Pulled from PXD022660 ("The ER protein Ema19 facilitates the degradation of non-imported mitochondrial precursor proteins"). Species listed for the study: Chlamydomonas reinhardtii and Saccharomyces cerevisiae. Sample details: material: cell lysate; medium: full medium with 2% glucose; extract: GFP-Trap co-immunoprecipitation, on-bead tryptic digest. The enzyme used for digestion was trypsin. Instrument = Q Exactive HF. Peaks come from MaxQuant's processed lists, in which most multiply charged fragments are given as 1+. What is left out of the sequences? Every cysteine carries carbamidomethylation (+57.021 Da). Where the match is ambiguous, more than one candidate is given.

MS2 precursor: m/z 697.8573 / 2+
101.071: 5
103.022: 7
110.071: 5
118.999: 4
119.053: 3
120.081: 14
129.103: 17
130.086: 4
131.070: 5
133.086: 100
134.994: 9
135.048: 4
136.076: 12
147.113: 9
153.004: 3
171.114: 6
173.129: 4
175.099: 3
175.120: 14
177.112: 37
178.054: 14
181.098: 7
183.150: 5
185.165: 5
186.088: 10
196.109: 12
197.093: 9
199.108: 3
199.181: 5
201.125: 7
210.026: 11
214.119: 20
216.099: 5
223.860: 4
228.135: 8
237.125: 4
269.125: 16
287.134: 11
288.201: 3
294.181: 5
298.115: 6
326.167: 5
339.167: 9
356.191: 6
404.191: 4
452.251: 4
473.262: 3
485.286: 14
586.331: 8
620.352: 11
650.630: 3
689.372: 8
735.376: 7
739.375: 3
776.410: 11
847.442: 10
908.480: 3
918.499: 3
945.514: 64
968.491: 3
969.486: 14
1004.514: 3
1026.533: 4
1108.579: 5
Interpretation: ANTYPLDINFAR
ID confidence: 99%
PTMs: none | Chemical formula: C63H95N17O19 | Mass error: +0.7 ppm | Share of listed intensity explained: 26% | Bonds covered: 6 of 11 | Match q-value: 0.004 | Organism: Saccharomyces cerevisiae | Observed mass: 1393.700 Da | Order not shown by the fragments: A1-N2, P5-L6, I8-A11
Interpreted peaks: y1 = 175.120, y5 = 620.352, y6 = 735.376, y8 = 945.514, y8++ = 473.262, y9 = 1108.579, b2 = 186.088, b3 = 287.134, b3-H2O = 269.125, immonium F = 120.081, immonium Y = 136.076